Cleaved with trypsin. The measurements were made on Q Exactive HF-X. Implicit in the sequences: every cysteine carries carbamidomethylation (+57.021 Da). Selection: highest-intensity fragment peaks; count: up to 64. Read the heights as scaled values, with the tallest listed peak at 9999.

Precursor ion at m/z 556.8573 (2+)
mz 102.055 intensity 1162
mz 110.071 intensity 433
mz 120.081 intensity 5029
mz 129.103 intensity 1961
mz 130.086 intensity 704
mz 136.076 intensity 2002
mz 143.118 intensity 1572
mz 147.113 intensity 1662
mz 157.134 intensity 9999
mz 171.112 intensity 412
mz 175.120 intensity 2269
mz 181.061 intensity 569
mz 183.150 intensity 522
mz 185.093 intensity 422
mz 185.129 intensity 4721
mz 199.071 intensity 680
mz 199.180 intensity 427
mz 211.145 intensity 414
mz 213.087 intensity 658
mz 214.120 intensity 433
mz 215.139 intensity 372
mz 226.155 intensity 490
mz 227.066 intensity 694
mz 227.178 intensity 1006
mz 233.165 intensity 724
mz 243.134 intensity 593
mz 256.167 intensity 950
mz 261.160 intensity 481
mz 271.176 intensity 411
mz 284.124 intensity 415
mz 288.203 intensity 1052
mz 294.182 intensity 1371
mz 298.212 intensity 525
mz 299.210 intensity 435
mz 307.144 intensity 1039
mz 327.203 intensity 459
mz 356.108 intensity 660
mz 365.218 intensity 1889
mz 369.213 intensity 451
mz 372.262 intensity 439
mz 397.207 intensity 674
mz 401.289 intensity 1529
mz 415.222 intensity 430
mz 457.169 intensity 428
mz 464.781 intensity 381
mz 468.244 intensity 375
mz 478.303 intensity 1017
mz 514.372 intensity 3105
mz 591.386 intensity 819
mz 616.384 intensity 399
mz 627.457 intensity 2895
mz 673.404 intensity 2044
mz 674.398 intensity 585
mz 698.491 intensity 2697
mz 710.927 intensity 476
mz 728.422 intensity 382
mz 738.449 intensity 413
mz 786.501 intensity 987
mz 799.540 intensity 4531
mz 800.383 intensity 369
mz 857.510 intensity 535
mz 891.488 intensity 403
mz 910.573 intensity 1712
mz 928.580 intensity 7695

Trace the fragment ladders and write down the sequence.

The 2+ precursor at m/z 556.8573 corresponds to a neutral mass of 1111.700 Da.

y ladder as read from the C-terminus, with water plus a proton (19.018) as the base:
y1 175.120: +156.102 = R
y2 288.203: +113.083 = L/I
y3 401.289: +113.086 = L/I
y4 514.372: +113.083 = L/I
y5 627.457: +113.085 = L/I
y6 698.491: +71.034 = A
y7 799.540: +101.049 = T
y8 928.580: +129.040 = E
From the last y ion to the intact peptide (MH+): 184.13 = a gap (could be A + L/I, in either order)

We read the b series from the N-terminus, starting from a proton (1.007):
b2 185.129: +184.122 = a gap (could be A + L/I, in either order)
b4 415.222: +230.093 = a gap (could be E + T, or M + V, in either order)

From these steps alone: [gap 184.122]ETALLLLR. Mass does not tell L from I, so L stands for either.

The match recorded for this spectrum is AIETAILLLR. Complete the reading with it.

- AI: calculated 184.121, observed 184.122
Calculated mass 1111.696 Da; observed 1111.700 Da.

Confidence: 99%
Peak annotations: [(157.134, "a2"), (928.580, "y8"), (185.129, "b2"), (799.540, "y7"), (514.372, "y4"), (627.457, "y5"), (698.491, "y6"), (175.120, "y1"), (910.573, "y8-H2O"), (401.289, "y3"), (102.055, "imm(E)"), (288.203, "y2"), (397.207, "b4-H2O"), (243.134, "internal IE"), (298.212, "internal AIL"), (415.222, "b4"), (271.176, "y2-NH3"), (468.244, "b5-H2O"), (215.139, "internal IE-CO")]